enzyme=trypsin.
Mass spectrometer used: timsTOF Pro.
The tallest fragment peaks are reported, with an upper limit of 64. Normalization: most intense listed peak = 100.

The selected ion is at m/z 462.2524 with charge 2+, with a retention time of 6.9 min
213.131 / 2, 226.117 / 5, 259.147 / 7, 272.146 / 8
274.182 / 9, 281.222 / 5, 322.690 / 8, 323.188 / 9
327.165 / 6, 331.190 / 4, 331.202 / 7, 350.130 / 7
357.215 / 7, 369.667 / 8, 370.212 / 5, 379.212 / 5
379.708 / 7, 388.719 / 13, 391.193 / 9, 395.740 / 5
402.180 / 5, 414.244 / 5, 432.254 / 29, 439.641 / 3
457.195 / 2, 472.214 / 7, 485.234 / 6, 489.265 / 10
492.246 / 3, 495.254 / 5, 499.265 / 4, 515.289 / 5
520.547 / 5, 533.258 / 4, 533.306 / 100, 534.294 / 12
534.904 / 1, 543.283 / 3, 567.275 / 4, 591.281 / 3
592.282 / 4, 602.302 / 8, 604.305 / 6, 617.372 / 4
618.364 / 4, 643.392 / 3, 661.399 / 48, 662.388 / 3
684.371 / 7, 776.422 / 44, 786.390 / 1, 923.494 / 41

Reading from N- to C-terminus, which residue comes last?
R (arginine).

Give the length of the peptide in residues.
8 residues.

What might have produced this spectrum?
FDKTGTVR
Certainty: 0.99

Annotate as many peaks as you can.
274.182 -> y2; 322.690 -> y6-17(2+); 331.202 -> y6(2+); 379.708 -> y7-18(2+); 388.719 -> y7(2+); 391.193 -> b3; 414.244 -> y4-18; 432.254 -> y4; 492.246 -> b4; 515.289 -> y5-18; 533.306 -> y5; 643.392 -> y6-18; 661.399 -> y6; 776.422 -> y7; 923.494 -> prec

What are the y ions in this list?
y2, y4, y5, y6 and y7.

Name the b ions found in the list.
b3 and b4.